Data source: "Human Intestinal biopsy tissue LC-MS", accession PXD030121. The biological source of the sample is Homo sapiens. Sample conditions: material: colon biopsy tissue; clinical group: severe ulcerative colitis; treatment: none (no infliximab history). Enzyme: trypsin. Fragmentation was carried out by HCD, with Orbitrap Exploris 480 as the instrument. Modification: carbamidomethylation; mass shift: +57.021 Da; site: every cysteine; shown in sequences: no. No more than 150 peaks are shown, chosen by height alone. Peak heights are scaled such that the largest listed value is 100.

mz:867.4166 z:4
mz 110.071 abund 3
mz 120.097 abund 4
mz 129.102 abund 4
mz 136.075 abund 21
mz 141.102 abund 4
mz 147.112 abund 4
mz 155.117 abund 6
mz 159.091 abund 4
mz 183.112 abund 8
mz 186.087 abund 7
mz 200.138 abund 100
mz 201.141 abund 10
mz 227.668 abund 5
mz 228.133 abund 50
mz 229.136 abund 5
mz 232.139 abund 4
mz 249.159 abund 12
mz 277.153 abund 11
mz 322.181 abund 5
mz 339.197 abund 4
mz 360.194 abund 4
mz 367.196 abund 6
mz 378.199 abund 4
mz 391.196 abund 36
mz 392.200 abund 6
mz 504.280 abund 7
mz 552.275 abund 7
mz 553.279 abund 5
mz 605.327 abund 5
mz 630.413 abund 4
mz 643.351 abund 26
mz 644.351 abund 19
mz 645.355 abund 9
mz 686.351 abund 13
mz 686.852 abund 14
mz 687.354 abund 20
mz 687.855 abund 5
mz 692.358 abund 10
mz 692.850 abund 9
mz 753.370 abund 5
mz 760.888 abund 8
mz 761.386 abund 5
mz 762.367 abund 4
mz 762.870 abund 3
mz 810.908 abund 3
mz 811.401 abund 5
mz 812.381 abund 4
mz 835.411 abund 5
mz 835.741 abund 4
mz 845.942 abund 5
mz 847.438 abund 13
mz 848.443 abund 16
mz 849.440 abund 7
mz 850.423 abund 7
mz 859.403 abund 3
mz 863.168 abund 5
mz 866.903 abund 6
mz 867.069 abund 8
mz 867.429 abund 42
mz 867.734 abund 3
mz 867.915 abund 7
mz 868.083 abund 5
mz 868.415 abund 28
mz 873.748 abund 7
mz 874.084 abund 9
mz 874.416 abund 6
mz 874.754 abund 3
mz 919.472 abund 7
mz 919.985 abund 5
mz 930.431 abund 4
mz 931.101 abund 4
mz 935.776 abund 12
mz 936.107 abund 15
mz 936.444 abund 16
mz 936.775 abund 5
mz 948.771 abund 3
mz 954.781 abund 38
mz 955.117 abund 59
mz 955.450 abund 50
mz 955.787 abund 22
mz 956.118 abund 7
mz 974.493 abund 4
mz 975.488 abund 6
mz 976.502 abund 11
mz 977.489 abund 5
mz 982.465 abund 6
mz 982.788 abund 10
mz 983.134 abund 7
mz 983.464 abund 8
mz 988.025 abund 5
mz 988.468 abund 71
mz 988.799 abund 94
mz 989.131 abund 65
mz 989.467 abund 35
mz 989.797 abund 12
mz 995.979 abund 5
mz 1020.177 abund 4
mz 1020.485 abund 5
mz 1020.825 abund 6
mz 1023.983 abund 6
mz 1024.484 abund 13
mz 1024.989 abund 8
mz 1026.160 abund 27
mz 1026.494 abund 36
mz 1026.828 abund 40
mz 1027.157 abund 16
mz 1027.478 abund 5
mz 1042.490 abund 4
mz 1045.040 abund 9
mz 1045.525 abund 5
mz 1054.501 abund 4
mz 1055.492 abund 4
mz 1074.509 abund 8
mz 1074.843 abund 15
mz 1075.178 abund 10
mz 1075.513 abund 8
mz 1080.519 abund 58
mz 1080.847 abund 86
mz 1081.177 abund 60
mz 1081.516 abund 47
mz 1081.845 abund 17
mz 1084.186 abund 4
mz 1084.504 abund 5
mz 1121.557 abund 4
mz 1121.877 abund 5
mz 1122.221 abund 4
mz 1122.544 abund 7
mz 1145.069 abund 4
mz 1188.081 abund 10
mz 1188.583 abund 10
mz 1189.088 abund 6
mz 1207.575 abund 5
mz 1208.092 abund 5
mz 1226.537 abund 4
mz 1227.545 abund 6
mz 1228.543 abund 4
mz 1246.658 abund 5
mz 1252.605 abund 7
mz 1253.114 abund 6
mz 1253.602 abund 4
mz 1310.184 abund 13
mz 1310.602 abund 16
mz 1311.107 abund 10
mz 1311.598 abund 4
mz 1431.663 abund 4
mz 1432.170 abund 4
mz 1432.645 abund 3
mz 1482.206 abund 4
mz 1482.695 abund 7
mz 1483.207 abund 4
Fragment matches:
imm(H) 110.071
y1-H2O 129.102
imm(Y) 136.075
y1 147.112
imm(W) 159.091
int(AN) 186.087
a2 200.138
a2 isotope 201.141
b2 228.133
b2 isotope 229.136
int(IY-CO) 249.159
int(IY) 277.153
int(YLT-H2O) 360.194
int(YLT) 378.199
b3 391.196
b3 isotope 392.200
b4 504.280
b5 605.327
y6 630.413
y12^2 692.358
y13^2 760.888
y13^2 isotope 761.386
y22^3 835.411
y22^3 isotope 835.741
y15^2 845.942
b7 848.443
b7 isotope 849.440
p-NH3^4 863.168
y23^3 873.748
y23^3 isotope 874.084
y23^3 2nd isotope 874.416
y23^3 3rd isotope 874.754
y16^2 919.472
y24^3 935.776
y24^3 isotope 936.107
y24^3 2nd isotope 936.444
y24^3 3rd isotope 936.775
y25^3 954.781
y25^3 isotope 955.117
y25^3 2nd isotope 955.450
y25^3 3rd isotope 955.787
y26^3 988.468
y26^3 isotope 988.799
y26^3 2nd isotope 989.131
y26^3 3rd isotope 989.467
y27^3 1026.160
y27^3 isotope 1026.494
y27^3 2nd isotope 1026.828
y27^3 3rd isotope 1027.157
b18^2 1042.490
y18^2 1045.040
b9-H2O 1074.509
b9-H2O isotope 1075.513
y28^3 1080.519
y28^3 isotope 1080.847
y28^3 2nd isotope 1081.177
y28^3 3rd isotope 1081.516
y21^2 1188.081
y21^2 isotope 1188.583
y21^2 2nd isotope 1189.088
y11 1246.658
y22^2 1252.605
y22^2 isotope 1253.114
y25^2 1431.663
y25^2 isotope 1432.170
y26^2 1482.206
Interpretation: NIYLTGWDESQANHFAVHHDEEKDVITGLK (confidence 99%)
Modified residues: none; Molecular formula: C154H228N42O50; Calculated monoisotopic mass: 3465.6589 Da; Error: -6.2 ppm; Intensity explained: 68%; Bond coverage: 16 of 29; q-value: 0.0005; From protein: NADPH oxidase 2 (CYBB, P04839); Protein positions: 477-506; Peptide ends: one end was not made by the enzyme; Stretches of unproven order: N1-I2, S10-A12, N13-H14, A16-V17, D20-D24, V25-L29